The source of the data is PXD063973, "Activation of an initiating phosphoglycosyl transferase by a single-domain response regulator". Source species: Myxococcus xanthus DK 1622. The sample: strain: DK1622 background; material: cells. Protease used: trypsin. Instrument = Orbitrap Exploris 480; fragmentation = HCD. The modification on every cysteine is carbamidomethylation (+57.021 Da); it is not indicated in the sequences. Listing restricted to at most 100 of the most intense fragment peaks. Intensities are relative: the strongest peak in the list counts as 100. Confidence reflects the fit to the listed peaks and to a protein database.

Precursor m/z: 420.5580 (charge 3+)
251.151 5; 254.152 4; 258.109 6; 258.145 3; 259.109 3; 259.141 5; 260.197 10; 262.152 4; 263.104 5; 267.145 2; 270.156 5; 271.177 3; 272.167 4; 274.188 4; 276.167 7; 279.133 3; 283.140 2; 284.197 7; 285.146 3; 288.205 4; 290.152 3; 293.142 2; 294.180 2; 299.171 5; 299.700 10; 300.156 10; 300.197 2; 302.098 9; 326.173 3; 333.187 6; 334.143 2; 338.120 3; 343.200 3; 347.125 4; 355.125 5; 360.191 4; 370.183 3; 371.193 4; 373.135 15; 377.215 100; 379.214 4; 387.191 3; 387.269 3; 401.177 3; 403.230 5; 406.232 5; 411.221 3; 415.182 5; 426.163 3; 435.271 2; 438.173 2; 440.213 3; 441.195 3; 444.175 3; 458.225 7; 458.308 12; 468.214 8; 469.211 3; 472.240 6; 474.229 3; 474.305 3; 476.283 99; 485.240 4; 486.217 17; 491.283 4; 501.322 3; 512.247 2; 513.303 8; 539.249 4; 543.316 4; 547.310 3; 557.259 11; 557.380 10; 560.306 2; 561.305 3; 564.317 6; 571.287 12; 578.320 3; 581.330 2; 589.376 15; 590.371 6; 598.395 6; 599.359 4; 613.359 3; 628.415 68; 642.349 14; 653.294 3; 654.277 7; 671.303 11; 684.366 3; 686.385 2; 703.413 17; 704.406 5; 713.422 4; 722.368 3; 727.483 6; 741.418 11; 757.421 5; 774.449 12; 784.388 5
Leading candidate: ADADLANIVTTR
P(correct): 0.99
Modifications: none
Elemental formula: C52H90N16O20
Theoretical neutral mass: 1258.6517 Da
Error: +0.3 ppm
Explained intensity: 52%
Backbone bonds with an ion: 8 of 11
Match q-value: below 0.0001
Neutral mass: 1258.652 Da
Stretches of unproven order: A1-A3, T11-R12
Assigned peaks:
258.109	b(3)
259.141	y(2)-NH3
276.167	y(2)
299.171	int(LAN)
300.156	int(ADL)
302.098	int(DAD)
343.200	y(6)-H2O(2+)
355.125	b(4)-H2O
360.191	y(3)-NH3
371.193	int(ADLA)
373.135	b(4)
377.215	y(3)
379.214	y(7)-NH3(2+)
415.182	int(DADL)
435.271	y(8)-H2O(2+)
458.225	a(5)
468.214	b(5)-H2O
476.283	y(4)
486.217	b(5)
539.249	b(6)-H2O
557.259	b(6)
589.376	y(5)
653.294	b(7)-H2O
654.277	b(7)-NH3
671.303	b(7)
686.385	y(6)-NH3
703.413	y(6)
757.421	y(7)-NH3
774.449	y(7)
784.388	b(8)